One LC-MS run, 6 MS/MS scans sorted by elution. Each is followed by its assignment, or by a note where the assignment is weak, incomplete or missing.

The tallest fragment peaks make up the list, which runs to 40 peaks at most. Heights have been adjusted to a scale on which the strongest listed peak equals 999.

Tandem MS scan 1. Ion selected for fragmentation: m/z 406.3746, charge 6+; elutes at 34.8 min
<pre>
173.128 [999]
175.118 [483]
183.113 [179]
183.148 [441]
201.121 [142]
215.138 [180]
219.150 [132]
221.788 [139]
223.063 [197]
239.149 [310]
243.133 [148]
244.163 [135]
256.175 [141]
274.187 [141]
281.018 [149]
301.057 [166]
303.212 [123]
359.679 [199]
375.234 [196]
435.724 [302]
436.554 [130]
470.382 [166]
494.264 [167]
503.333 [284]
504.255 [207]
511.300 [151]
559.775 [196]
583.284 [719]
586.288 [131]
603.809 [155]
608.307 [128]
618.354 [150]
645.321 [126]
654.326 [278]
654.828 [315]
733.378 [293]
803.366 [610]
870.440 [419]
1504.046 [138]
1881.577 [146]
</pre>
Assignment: VRPDDYGIPITAQHHDDKTVR
ID confidence: 0.99
Precursor neutral mass: 2432.204 Da
Fragment matches: 173.128 is int. TV-CO | 583.284 is b5 | 803.366 is b7 | 175.118 is y1 | 870.440 is y7 | 654.828 is y11(2+) isotope | 239.149 is b2-NH3 | 435.724 is y7(2+) | 733.378 is y6 | 503.333 is y4 | 654.326 is y11(2+) | 504.255 is y8(2+) | 375.234 is y3 | 559.775 is y9-NH3(2+) | 215.138 is int. IT | 183.113 is int. TV-H2O | 603.809 is y10(2+) | 618.354 is y5 | 201.121 is int. TV | 256.175 is b2 | 274.187 is y2 | 436.554 is y11(3+) | 645.321 is y11-H2O(2+)

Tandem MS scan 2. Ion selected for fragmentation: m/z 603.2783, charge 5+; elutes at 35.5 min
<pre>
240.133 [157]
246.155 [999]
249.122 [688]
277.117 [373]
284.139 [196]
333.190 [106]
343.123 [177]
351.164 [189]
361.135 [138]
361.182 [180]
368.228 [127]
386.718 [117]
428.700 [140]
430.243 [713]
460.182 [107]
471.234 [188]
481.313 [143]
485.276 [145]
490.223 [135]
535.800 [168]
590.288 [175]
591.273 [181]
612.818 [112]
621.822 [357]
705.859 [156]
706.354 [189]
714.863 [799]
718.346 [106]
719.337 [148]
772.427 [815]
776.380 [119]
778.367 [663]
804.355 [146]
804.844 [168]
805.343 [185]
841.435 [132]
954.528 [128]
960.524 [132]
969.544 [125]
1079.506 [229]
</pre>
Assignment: DSGTIKPAAIHNGEGTC(+57.02)HYFHQTEN(+0.98)AR
ID confidence: 0.90
Precursor neutral mass: 3011.355 Da
Fragment matches: 246.155 is y2 | 351.164 is y6-H2O(2+) | 591.273 is y5 | 361.182 is y3 | 343.123 is b4-H2O | 240.133 is int. PAA | 719.337 is y6 | 804.355 is y21(3+) | 428.700 is y7(2+) | 361.135 is b4 | 490.223 is y4 | 841.435 is b9 | 954.528 is b10 | 368.228 is int. KPAA

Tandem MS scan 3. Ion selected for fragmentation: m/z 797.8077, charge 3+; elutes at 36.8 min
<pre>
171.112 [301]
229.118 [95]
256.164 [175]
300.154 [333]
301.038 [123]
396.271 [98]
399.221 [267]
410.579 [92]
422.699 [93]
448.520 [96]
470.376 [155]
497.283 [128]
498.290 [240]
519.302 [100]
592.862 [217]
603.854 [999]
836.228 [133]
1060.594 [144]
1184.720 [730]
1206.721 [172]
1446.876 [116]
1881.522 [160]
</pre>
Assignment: not identified
Precursor neutral mass: 2390.401 Da

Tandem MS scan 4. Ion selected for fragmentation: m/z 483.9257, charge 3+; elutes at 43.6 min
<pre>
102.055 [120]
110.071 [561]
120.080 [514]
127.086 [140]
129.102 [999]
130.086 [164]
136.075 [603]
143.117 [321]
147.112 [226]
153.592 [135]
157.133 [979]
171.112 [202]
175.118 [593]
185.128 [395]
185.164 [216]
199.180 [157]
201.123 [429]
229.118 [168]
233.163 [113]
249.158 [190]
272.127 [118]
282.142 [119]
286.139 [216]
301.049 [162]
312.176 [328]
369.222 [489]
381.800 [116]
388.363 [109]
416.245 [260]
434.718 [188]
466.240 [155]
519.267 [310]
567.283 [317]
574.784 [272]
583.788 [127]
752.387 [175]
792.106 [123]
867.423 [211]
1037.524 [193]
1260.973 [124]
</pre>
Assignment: ALVEGIDK(+57.02)TGFSR
ID confidence: 0.75
Precursor neutral mass: 1448.755 Da
Fragment matches: 157.133 is a2 | 175.118 is y1 | 120.080 is immonium F | 185.128 is b2 | 567.283 is y5 | 519.267 is y9(2+) | 574.784 is y10-H2O(2+) | 286.139 is int. VEG | 867.423 is y7 | 1037.524 is y9 | 752.387 is y6 | 466.240 is y4 | 583.788 is y10(2+) | 102.055 is immonium E

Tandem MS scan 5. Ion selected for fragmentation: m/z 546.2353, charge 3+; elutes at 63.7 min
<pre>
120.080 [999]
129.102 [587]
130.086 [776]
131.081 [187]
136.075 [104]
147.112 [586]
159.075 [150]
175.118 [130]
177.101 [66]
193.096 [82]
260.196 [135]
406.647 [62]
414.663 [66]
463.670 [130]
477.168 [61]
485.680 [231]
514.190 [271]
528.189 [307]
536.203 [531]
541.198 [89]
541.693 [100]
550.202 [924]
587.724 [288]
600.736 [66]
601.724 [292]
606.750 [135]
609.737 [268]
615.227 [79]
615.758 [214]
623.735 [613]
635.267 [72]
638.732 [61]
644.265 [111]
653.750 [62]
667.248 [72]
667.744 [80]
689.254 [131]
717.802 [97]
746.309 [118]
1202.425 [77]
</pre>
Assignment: TGFTPGQENEFMIK plus a calcium ion in place of two protons (+37.947 Da), site not determined
ID confidence: 0.40
Precursor neutral mass: 1635.684 Da
Fragment matches: 120.080 is immonium F | 130.086 is y1-NH3 | 129.102 is y1-H2O | 147.112 is y1 | 615.758 is y10(2+) | 131.081 is a2 | 159.075 is b2 | 260.196 is y2 | 606.750 is y10-H2O(2+)

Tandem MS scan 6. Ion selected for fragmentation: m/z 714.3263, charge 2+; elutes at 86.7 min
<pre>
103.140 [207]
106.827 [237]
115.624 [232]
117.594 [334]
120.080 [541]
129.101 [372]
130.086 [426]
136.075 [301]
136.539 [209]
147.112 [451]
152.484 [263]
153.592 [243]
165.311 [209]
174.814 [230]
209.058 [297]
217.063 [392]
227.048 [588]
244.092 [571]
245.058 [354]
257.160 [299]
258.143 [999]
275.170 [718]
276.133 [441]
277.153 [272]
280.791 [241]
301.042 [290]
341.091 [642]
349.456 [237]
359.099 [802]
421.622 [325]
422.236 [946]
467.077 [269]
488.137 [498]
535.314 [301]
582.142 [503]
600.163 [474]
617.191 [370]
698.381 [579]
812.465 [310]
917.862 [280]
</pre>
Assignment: C(+39.99)TNEELYLFQK
ID confidence: 0.75
Precursor neutral mass: 1426.638 Da
Fragment matches: 258.143 is y2-NH3 | 422.236 is y3 | 359.099 is b3 | 275.170 is y2 | 341.091 is b3-H2O | 227.048 is b2-H2O | 698.381 is y5 | 244.092 is int. NE | 120.080 is immonium F | 488.137 is b4 | 600.163 is b5-NH3 | 147.112 is y1 | 276.133 is int. FQ | 130.086 is y1-NH3 | 217.063 is a2 | 129.101 is y1-H2O | 617.191 is b5 | 245.058 is b2 | 136.075 is immonium Y | 535.314 is y4 | 257.160 is y2-H2O | 277.153 is int. LY

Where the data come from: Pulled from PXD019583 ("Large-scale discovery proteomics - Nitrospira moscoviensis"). Organism(s): Nitrospira moscoviensis. Sample details: run type: fraction series; strain: M-1; genome: NZ_CP011801.1; material: cells; medium: NOB mineral salts medium with nitrite; setting: membrane bioreactor, steady state; extract: soluble protein fraction, high pH reversed-phase fractionated; fraction: high pH fraction 4. Digest: trypsin. Mass spectrometer: Q Exactive.